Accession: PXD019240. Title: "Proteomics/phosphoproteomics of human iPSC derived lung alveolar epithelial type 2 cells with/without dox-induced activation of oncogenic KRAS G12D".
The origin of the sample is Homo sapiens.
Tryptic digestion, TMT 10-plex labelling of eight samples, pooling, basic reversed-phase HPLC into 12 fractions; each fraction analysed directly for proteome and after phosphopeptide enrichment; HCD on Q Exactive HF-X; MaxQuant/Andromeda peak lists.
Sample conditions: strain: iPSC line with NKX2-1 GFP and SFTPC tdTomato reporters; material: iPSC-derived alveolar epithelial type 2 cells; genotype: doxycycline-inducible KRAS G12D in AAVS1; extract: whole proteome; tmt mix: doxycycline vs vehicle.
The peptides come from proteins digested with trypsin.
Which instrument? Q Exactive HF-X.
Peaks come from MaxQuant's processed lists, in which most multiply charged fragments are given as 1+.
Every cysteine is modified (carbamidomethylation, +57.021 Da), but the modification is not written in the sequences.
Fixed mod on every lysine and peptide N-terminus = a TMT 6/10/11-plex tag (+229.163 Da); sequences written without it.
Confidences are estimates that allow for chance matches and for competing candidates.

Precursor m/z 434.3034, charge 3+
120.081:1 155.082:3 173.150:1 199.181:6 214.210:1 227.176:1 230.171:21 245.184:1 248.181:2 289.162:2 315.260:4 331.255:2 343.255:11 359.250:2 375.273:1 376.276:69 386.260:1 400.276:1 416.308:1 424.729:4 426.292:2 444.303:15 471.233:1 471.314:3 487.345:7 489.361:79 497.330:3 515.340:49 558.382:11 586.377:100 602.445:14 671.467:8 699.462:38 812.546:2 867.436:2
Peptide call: LTAALILK
How sure: confident
Modified residues: only the fixed ones
Molecular formula: C56[13C]8H115N11[15N]2O14
Mass error: -0.9 ppm
From protein: AT-rich interactive domain-containing protein 2 (ARID2, Q68CP9)
Protein's organism: Homo sapiens
Neutral mass: 1299.888 Da
Order not fixed by the main ion series: none
Identified fragments:
199.181 → internal LI-CO
227.176 → internal LI
230.171 → tag ion
245.184 → y2++
315.260 → a1+
343.255 → b1+
359.250 → y1-NH3+
376.276 → y1+
416.308 → a2+
426.292 → b2-H2O+
444.303 → b2+
471.314 → y7-NH3++
487.345 → a3+
489.361 → y2+
497.330 → b3-H2O+
515.340 → b3+
558.382 → a4+
586.377 → b4+
602.445 → y3+
671.467 → a5+
699.462 → b5+
812.546 → b6+